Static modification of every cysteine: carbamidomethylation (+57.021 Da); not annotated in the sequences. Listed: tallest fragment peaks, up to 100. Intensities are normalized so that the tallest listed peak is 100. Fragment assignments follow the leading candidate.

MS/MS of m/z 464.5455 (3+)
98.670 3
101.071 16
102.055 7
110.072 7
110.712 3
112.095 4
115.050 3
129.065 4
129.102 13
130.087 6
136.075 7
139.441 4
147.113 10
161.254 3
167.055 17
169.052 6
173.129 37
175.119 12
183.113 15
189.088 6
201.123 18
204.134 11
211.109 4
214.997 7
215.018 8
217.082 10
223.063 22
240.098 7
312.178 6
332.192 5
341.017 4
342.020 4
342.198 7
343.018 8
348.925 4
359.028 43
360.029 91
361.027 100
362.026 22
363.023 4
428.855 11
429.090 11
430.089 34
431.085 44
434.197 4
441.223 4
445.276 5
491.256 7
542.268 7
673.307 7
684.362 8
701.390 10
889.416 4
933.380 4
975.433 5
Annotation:
* 175.12 = y1
* 312.18 = y2
* 441.22 = y3
* 542.27 = y4
* 673.31 = y5
* 975.43 = y8
* 201.12 = b2
* 183.11 = b2-H2O
* 173.13 = a2
* 101.07 = Q immonium
* 102.06 = E immonium
* 110.07 = H immonium
Candidates:
  TVSESSQMTEHR, secure, 99%
Modified residues: none
Calculated mass: 1390.6147 Da
Share of listed intensity explained: 19%
Bond coverage: 7 of 11
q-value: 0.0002
Source protein: Rho GTPase-activating protein 11A (ARHGAP11A, Q6P4F7)
Residues: 794-805

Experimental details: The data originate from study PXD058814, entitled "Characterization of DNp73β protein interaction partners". Species of origin: Homo sapiens. Experimental condition: strain: Saos-2; material: cells; extract: co-immunoprecipitate. Cleavage enzyme: trypsin. Spectra were acquired by HCD fragmentation; the instrument was Q Exactive HF.